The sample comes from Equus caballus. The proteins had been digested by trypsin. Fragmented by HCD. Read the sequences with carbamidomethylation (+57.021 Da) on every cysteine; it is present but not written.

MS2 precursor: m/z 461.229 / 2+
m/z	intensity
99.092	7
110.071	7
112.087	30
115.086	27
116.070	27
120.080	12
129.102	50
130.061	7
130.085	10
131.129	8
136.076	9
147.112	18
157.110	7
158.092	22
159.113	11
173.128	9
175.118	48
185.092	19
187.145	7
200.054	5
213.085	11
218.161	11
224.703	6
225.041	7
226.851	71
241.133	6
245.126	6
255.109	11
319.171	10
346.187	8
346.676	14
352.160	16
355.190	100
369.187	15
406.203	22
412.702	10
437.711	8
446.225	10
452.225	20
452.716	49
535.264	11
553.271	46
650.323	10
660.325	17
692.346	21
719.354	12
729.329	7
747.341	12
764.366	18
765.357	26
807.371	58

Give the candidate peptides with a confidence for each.
PDRFSGSR
Confidence: 0.99

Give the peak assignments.
112.087 (imm(R-NH3)); 120.080 (imm(F)); 158.092 (y1-NH3); 175.118 (y1); 185.092 (a2); 213.085 (b2); 245.126 (y2-NH3); 319.171 (y3); 346.187 (y6-H2O++); 346.676 (y6-NH3++); 352.160 (b3-NH3); 355.190 (y6++); 369.187 (b3); 406.203 (y4); 412.702 (y7++); 452.225 (precursor-H2O++); 452.716 (precursor-NH3++); 535.264 (y5-H2O); 553.271 (y5); 692.346 (y6-NH3); 729.329 (b7-H2O); 747.341 (b7); 807.371 (y7-NH3)

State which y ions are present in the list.
y1, y3, y4, y5, y6 and y7.